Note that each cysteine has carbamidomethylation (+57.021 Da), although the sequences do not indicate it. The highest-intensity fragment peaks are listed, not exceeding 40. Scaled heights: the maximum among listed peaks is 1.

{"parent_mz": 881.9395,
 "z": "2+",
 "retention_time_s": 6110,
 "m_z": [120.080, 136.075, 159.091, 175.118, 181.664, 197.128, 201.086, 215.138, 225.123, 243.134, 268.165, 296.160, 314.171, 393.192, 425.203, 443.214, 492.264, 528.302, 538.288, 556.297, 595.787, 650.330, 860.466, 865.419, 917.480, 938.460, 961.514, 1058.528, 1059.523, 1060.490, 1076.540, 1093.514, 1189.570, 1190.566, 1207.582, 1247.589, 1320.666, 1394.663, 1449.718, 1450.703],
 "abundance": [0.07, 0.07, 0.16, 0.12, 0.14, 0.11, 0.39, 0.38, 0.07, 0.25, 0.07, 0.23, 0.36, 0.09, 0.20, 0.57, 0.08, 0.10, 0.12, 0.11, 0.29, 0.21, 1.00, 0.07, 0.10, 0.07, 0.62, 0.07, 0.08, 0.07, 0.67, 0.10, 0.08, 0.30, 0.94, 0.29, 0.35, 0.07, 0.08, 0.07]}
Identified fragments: 175.118 (y1 +R); 393.192 (y3 +MS); 492.264 (y4 +V); 650.330 (y6 +GT); 860.466 (y8 +PI); 961.514 (y9 +T); 1076.540 (y10 +D); 1207.582 (y11 +M); 1320.666 (y12 +I); 1449.718 (y13 +E); 243.134 (b2 +EI); 314.171 (b3 +A); 443.214 (b4 +E); 556.297 (b5 +I); 1058.528 (y10-H2O); 1059.523 (y10-NH3); 1189.570 (y11-H2O); 595.787 (y11-NH3++); 225.123 (b2-H2O); 296.160 (b3-H2O); 425.203 (b4-H2O); 538.288 (b5-H2O); 215.138 (a2); 528.302 (a5); 201.086 (internal-AE); 268.165 (internal-PIG)
Best candidate: EIAEIMDTPIGTVMSR
Chance of being right: 0.99
Mods: none
Cleavages seen: 11 of 15
Source protein: ECF RNA polymerase sigma factor SigH (sigH, P9WGH9)
Organism: Mycobacterium tuberculosis
Precursor neutral mass: 1761.864 Da
Order not fixed by the main ion series: E1-I2, P9-I10, G11-T12, M14-S15

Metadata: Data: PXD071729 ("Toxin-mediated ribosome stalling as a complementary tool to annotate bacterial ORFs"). The origin of the sample is Mycobacterium tuberculosis H37Rv. Protease used: trypsin. Data were collected on Orbitrap Eclipse.